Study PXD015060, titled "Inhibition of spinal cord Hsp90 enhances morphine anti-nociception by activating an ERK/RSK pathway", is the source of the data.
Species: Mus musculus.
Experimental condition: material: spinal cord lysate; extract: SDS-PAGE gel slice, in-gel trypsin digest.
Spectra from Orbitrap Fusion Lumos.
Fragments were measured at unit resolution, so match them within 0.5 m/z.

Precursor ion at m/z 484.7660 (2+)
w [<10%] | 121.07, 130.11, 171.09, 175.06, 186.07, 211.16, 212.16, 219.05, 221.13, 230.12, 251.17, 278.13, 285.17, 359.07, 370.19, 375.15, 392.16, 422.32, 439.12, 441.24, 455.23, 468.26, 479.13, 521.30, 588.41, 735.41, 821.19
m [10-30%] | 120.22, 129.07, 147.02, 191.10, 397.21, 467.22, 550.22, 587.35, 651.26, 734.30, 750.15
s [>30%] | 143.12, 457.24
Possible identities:
1. GLFTAGM[Oxidation]KK | firm, 99%
Mods: oxidation on M7 | Calculated monoisotopic mass: 967.5161 Da | Share of listed intensity explained: 22% | Protein: Phosphatidate cytidylyltransferase, mitochondrial (Tamm41, Q3TUH1) | Protein positions: 308-316
Fragment ions:
m/z 129.07: y1-H2O
m/z 143.12: a2
m/z 147.02: y1
m/z 171.09: b2
m/z 422.32: y3
m/z 479.13: y4
m/z 550.22: y5
m/z 651.26: y6